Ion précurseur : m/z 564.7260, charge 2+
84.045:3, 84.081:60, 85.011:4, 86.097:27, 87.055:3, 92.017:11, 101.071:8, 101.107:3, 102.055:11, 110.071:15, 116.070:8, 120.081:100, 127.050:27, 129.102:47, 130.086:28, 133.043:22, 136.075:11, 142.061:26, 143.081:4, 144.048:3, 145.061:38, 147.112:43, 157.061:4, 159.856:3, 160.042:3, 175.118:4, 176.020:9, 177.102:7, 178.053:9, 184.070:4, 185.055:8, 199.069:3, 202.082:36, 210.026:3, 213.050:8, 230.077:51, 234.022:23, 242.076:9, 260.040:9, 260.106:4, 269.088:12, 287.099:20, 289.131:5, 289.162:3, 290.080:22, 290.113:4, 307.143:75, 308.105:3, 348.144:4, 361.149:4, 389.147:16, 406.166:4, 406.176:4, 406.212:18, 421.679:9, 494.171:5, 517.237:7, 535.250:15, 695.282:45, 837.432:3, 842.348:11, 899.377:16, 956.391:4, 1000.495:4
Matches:
1. (cam)-DGGFC(cam)EVC(cam)K (prob. 0.55)
2. D(cam)GGFC(cam)EVC(cam)K (prob. 0.35)
Source protein: Prosaposin (PSAP, P07602)
Species: Homo sapiens
Peak annotations under the best match: 84.045: E-H2O immonium, 84.081: K-NH3 immonium, 101.107: K immonium, 102.055: E immonium, 120.081: F immonium, 129.102: y1-H2O, 130.086: y1-NH3, 133.043: C(cam) immonium, 145.061: a1, 147.112: y1, 202.082: a2, 230.077: b2, 260.106: internal-VC(cam), 269.088: b3-H2O, 287.099: b3, 289.131: y2-H2O, 290.080: internal-C(cam)E, 290.113: y2-NH3, 307.143: y2, 308.105: internal-FC(cam), 348.144: y5++, 389.147: internal-C(cam)EV, 406.212: y3, 421.679: y6++, 494.171: internal-GFC(cam)E, 517.237: y4-H2O, 535.250: y4, 695.282: y5, 842.348: y6, 899.377: y7, 956.391: y8

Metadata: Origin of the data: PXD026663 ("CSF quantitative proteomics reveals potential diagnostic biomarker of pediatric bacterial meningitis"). The sample originates from Homo sapiens. Recorded for this sample: material: cerebrospinal fluid. Digestion enzyme: trypsin. The instrument in this experiment was Q Exactive. Processing: isotope clusters collapsed and converted to charge 1; other peaks left as measured.